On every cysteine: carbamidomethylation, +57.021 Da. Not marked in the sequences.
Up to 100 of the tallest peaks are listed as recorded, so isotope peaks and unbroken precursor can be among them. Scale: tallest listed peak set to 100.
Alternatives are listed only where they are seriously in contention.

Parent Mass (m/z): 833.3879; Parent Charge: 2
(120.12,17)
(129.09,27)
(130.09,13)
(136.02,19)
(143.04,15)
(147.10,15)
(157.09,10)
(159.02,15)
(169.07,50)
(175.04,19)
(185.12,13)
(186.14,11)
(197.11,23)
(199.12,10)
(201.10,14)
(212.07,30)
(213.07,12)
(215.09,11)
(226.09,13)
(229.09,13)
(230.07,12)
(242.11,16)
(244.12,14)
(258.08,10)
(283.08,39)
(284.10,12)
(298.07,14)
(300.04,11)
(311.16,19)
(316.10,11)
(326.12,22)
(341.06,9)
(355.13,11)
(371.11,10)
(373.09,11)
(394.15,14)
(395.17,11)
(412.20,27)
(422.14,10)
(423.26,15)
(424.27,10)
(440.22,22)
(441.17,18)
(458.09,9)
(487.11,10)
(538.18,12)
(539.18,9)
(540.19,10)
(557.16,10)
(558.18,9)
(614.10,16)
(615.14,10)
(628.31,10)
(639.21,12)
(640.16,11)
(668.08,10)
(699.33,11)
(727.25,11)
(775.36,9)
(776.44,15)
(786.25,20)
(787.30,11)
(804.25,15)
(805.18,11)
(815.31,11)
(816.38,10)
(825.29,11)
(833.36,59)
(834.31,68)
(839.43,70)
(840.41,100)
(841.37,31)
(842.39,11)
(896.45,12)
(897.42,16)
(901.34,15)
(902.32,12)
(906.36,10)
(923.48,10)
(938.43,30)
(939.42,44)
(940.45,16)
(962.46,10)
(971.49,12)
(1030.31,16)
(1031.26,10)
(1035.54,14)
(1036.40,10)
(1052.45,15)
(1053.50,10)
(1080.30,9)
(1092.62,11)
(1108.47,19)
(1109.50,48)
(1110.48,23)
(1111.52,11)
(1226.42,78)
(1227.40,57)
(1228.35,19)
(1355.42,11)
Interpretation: GGPVEPVEDFTDFEK, 0.99
Mods: none; Elemental formula: C75H108N16O27; Monoisotopic mass: 1664.7570 Da; Mass error: +2.6 ppm; Matched intensity: 26%; Bond coverage: 11 of 14; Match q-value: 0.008; Protein match: Metalloendopeptidase (A0A913Y2P2); Organism: Exaiptasia diaphana; Observed mass: 1664.761 Da
Fragment assignments: [(120.12, "imm(F)"), (129.09, "y1-H2O"), (147.10, "y1"), (212.07, "b3"), (258.08, "y2-H2O"), (283.08, "a4"), (311.16, "b4"), (412.20, "a5"), (422.14, "b5-H2O"), (423.26, "y3"), (440.22, "b5"), (538.18, "y4"), (639.21, "y5"), (776.44, "y13 2+"), (786.25, "y6"), (787.30, "y6 isotope"), (901.34, "y7"), (1030.31, "y8"), (1031.26, "y8 isotope"), (1226.42, "y10"), (1227.40, "y10 isotope")]

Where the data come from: The sample was obtained from Exaiptasia diaphana. The study asks how the identity of the dinoflagellate symbiont (native Breviolum minutum versus non-native Symbiodinium microadriaticum or Durusdinium trenchii) shapes the host proteome and metabolome response of the anemone Aiptasia to heat stress. Inoculated anemones were kept at control temperature or ramped to 32 °C, with 5 replicate jars per symbiont and temperature, and the host fraction was analysed. Sample conditions: material: host tissue fraction (symbionts removed). Protease for the digest: trypsin. MS2 spectra: HCD, acquired on Orbitrap Fusion Lumos. Low-resolution MS/MS; allow 0.5 m/z on fragment masses.